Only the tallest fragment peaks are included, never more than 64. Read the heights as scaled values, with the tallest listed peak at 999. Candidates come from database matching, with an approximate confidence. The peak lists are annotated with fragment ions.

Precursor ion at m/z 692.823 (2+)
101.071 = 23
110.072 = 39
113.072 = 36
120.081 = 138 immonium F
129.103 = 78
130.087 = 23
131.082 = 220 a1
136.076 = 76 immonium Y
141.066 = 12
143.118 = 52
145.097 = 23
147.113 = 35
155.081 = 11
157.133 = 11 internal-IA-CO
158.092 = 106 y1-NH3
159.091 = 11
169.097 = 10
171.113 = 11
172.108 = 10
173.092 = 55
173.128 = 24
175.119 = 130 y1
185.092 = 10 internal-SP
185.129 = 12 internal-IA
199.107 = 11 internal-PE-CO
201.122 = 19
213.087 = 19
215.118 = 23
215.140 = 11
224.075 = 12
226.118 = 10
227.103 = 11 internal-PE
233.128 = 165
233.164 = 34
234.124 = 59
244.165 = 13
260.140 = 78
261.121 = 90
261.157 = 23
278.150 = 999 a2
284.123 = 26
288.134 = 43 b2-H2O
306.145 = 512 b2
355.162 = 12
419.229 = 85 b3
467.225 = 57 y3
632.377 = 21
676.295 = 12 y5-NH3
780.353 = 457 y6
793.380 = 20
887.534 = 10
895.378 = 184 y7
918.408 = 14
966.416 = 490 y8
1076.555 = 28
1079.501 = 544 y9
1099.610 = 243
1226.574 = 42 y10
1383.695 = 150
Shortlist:
- (cam)-TFIADSPEYER (80%)
Measured neutral mass: 1383.631 Da

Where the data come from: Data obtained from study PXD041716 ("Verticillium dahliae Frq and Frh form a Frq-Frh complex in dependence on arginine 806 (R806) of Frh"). The sample was taken from Verticillium dahliae JR2. Experimental condition: strain: JR2; material: mycelium; medium: simulated xylem medium; time: 2 days; extract: GFP pull-down eluate. The digestion used trypsin. The spectra were recorded on Q Exactive HF. These are deconvoluted peaks, so an ion of higher charge, the precursor included, can appear at its 1+ m/z.